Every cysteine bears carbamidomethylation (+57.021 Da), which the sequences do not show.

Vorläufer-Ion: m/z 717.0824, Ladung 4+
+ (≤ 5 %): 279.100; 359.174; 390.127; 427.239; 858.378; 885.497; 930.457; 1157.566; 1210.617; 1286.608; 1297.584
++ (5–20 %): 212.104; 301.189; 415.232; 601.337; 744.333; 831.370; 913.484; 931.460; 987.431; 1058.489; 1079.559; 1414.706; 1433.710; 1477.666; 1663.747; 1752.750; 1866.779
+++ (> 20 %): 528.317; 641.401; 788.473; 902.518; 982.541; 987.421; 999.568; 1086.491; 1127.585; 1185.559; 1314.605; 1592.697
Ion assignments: 212.104 int NP; 279.100 int YD; 301.189 y3; 359.174 int PNF; 415.232 y4; 528.317 y5; 641.401 y6; 744.333 b6; 788.473 y7; 858.378 b7; 902.518 y8; 982.541 y9-NH3; 987.421 b8; 999.568 y9; 1058.489 a9; 1086.491 b9; 1157.566 a10; 1185.559 b10; 1286.608 a11; 1297.584 b11-NH3; 1314.605 b11; 1477.666 b12; 1592.697 b13; 1663.747 y14-NH3; 1866.779 b15
Possible sequences:
1. KEEYGHNEVVEYDCNPNFIINGPK [near certain, 99%]
Modified residues: only the fixed ones
Formula: C126H185N33O42S
Calculated monoisotopic mass: 2864.3076 Da
Backbone bonds with an ion: 15 of 23
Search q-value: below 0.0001
Source protein: Complement factor H-related protein 5 (CFHR5, Q9BXR6)
Residues: 224-247
Taxon: Homo sapiens
Order not fixed by the main ion series: K1-H6, C14-N15, G22-K24

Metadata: The origin of the sample is Homo sapiens. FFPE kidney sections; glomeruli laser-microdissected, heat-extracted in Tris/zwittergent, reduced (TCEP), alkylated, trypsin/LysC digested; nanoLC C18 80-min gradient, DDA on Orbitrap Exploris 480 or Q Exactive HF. Sample details: material: laser-microdissected glomeruli (FFPE kidney biopsy); clinical group: C3 glomerulonephritis. Digested with trypsin.